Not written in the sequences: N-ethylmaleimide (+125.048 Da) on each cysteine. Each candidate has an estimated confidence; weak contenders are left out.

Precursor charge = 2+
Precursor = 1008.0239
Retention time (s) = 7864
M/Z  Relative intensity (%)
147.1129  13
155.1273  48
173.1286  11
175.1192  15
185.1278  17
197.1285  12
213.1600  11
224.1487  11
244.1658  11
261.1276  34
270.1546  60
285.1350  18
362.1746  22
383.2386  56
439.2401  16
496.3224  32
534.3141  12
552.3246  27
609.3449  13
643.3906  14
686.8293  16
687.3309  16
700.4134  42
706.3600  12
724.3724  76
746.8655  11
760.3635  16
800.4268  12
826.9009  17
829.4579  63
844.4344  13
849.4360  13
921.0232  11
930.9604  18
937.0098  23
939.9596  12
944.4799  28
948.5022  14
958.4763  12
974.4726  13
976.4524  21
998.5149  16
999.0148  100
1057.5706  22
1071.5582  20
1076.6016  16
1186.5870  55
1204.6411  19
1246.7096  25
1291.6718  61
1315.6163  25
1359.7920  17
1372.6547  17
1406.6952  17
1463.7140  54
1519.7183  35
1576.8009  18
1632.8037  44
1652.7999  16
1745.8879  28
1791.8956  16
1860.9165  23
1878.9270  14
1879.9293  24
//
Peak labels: 155.1273 -> y1; 270.1546 -> y2; 383.2386 -> y3; 496.3224 -> y4; 643.3906 -> y5; 700.4134 -> y6; 829.4579 -> y7; 944.4799 -> y8; 1057.5706 -> y9; 1204.6411 -> y10; 1291.6718 -> y11; 1406.6952 -> y12; 1463.7140 -> y13; 1576.8009 -> y14; 1791.8956 -> y17; 1878.9270 -> y18; 939.9596 -> y18 2+; 224.1487 -> b2; 439.2401 -> b5; 552.3246 -> b6; 609.3449 -> b7; 724.3724 -> b8; 958.4763 -> b10; 1071.5582 -> b11; 1186.5870 -> b12; 1372.6547 -> b14; 686.8293 -> b14 2+; 1519.7183 -> b15; 760.3635 -> b15 2+; 1632.8037 -> b16; 1745.8879 -> b17; 1860.9165 -> b18; 930.9604 -> b18 2+; 534.3141 -> b6-H2O; 706.3600 -> b8-H2O; 999.0148 -> precursor-H2O 2+; 687.3309 -> b14 2+ 13C; 1879.9293 -> y18 13C
Sequences that fit:
- K[+8.0142]SGGTLGDSFLDEGFLLDK[+8.0142] | 99%
Modified residues: a heavy SILAC label on K1 and a heavy SILAC label on K19; Explained intensity: 73%; Bond coverage: 16 of 18; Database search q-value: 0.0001; Species: Drosophila melanogaster; Neutral mass: 2014.033 Da; Residues the ladder does not order: G3-T5

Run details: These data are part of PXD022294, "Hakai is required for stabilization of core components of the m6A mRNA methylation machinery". The specimen is from Drosophila melanogaster. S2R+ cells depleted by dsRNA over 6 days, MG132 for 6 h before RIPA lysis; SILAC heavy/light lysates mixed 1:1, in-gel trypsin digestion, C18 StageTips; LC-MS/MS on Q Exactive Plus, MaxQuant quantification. The sample: strain: S2R+; material: cells; silac mix: Hakai knockdown (heavy) vs lacZ control knockdown (light), forward. Digestion: trypsin. Mass spectrometer: Q Exactive Plus. Fragmentation method: HCD.